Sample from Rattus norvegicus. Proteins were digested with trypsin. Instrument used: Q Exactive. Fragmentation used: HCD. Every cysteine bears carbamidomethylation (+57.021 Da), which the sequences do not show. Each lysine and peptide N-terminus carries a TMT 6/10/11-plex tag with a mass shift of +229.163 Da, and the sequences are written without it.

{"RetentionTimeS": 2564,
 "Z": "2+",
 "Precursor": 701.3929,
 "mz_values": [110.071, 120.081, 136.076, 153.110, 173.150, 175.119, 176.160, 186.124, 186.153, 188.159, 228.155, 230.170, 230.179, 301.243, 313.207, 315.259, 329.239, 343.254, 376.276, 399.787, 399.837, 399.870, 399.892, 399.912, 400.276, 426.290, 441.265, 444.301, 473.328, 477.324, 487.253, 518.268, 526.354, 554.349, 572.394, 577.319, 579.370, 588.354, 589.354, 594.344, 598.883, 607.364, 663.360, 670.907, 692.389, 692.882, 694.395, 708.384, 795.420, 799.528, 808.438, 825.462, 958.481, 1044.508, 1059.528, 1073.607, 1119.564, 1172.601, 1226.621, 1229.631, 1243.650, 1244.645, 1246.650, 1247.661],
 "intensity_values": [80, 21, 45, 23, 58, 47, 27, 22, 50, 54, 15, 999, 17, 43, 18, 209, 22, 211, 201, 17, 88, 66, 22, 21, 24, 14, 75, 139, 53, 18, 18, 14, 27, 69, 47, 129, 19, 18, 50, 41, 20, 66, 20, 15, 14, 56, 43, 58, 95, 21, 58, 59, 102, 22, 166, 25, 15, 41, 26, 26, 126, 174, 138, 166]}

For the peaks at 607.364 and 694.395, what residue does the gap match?
Subtraction gives 87.031, which matches the residue mass of serine (S) (87.032).

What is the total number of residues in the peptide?
7 residues in total.

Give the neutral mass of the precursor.
1400.771 Da, from (m/z − 1.00728) × 2.

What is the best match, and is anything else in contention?
LTYSNW(+31.99)K
Posterior probability: 90%
Lower-ranked matches: none

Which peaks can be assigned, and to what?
{"136.076": "immonium Y", "230.170": "intact tag", "315.259": "a1", "343.254": "b1", "376.276": "y1", "426.290": "b2-H2O", "444.301": "b2", "577.319": "y2-NH3", "579.370": "a3", "589.354": "b3-H2O", "594.344": "y2", "607.364": "b3", "692.389": "p-H2O++", "692.882": "p-NH3++", "694.395": "b4", "708.384": "y3", "795.420": "y4", "808.438": "b5", "958.481": "y5", "1059.528": "y6"}

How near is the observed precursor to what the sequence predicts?
The m/z should be 701.3926 in theory, so the error is +0.5 ppm.

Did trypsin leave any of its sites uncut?
Missed cleavages: none.